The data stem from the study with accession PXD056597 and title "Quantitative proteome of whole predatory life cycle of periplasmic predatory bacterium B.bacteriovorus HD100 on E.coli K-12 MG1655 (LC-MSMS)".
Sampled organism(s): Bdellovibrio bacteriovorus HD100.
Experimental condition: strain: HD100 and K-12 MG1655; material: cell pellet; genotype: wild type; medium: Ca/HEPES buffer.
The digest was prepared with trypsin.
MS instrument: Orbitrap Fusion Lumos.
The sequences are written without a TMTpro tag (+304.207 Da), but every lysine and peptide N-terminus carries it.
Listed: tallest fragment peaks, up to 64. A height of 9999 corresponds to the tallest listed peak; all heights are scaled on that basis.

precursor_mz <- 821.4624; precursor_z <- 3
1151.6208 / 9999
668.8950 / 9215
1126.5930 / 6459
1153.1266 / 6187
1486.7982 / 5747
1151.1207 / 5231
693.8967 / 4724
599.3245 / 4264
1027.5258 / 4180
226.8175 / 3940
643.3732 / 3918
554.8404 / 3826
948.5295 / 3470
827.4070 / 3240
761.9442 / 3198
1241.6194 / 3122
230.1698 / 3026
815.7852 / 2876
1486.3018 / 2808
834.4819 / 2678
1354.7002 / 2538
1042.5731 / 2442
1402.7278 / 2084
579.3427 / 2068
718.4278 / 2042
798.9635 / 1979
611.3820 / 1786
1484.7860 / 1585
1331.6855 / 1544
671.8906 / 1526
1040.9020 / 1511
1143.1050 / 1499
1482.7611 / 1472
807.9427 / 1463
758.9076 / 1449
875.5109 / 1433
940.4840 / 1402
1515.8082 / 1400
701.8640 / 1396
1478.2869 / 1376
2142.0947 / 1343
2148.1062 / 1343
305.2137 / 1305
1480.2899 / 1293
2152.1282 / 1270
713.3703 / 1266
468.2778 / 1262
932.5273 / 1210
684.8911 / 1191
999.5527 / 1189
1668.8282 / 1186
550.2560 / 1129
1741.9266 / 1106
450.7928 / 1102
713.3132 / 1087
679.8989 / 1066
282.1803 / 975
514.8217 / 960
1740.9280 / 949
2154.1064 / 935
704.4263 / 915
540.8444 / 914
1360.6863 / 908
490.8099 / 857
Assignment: GKWQLDVSINNPAANAR - secure
Modifications: only the fixed ones
Formula: C96[13C]14H178N28[15N]4O31
Calculated monoisotopic mass: 2461.3687 Da
Precursor error: -1.3 ppm
Matched intensity: 37%
Cleavages seen: 10 of 16
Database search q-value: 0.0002
Source protein: FecR protein domain-containing protein (Bd3031, Q6MIW4)
Position in protein: 331-347
Measured neutral mass: 2461.365 Da
Stretches of unproven order: G1-K2, P12-R17
What each peak is:
| m/z | ion |
|---|---|
| 305.2137 | intact tag |
| 490.8099 | b3 2+ |
| 554.8404 | b4 2+ |
| 599.3245 | y6 |
| 611.3820 | b5 2+ |
| 668.8950 | b6 2+ |
| 713.3703 | y7 |
| 718.4278 | b7 2+ |
| 761.9442 | b8 2+ |
| 815.7852 | precursor-NH3 3+ |
| 827.4070 | y8 |
| 875.5109 | b10 2+ |
| 932.5273 | b11 2+ |
| 940.4840 | y9 |
| 1027.5258 | y10 |
| 1126.5930 | y11 |
| 1241.6194 | y12 |
| 1354.7002 | y13 |
| 1482.7611 | y14 |
| 1668.8282 | y15 |